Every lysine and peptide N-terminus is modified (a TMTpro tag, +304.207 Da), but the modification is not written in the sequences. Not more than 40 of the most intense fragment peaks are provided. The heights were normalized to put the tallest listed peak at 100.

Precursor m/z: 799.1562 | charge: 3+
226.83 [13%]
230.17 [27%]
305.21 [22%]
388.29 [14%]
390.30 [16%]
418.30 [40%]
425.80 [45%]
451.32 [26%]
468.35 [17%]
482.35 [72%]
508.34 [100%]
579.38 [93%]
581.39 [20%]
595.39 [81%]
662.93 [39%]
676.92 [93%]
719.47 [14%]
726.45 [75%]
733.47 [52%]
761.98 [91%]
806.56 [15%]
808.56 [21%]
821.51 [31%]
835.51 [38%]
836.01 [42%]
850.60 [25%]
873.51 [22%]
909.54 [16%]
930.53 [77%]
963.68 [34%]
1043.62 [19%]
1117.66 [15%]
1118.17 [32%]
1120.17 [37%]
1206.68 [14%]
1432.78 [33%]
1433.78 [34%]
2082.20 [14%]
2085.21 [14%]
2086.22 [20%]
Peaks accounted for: whole tag = 305.21, a1 = 390.30, b1 = 418.30, b2++ = 425.80, y1 = 451.32, b3++ = 482.35, y2 = 508.34, y3 = 579.38, b5++ = 595.39, b6++ = 676.92, y4 = 726.45, b7++ = 733.47, b8++ = 761.98, b9++ = 835.51, b9++ iso1 = 836.01, b2 = 850.60, y5 = 873.51, y6 = 930.53, b3 = 963.68, y7 = 1043.62, y8 = 1206.68, y10 = 1432.78, y10 iso1 = 1433.78
Peptide: IKLPEYLGFFAGK [secure, 99%]
Chemical formula: C98[13C]21H186N18[15N]6O26
Error: -1.2 ppm
Intensity explained: 76%
Bonds covered: 11 of 12
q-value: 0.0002
Neutral mass: 2394.447 Da

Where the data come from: Protein cleavage by trypsin. Instrument of acquisition: Orbitrap Fusion Lumos.